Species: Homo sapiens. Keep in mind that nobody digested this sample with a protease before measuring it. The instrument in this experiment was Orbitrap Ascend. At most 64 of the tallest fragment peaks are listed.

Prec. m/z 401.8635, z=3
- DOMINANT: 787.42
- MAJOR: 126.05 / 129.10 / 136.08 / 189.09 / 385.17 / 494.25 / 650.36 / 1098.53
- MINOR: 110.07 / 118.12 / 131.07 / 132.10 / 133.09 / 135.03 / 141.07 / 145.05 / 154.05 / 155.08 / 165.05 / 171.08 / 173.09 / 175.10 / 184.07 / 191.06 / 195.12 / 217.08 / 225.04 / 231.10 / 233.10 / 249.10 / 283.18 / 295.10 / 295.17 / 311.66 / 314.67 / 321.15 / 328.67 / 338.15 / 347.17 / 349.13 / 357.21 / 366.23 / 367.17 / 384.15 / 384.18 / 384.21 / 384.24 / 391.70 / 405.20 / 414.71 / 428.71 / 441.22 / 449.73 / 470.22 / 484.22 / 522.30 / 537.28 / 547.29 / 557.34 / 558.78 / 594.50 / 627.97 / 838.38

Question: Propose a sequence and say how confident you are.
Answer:
* SEAEHQRAYL [99%]

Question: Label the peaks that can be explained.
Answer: 132.10 y1 +L; 295.17 y2 +Y; 522.30 y4 +RA; 650.36 y5 +Q; 787.42 y6 +H; 494.25 y8^2 +AE; 558.78 y9^2 +E; 217.08 b2 +SE; 838.38 b7; 449.73 y7-H2O^2; 1098.53 y9-H2O; 189.09 a2; 338.15 internal AEH; 110.07 H immonium; 136.08 Y immonium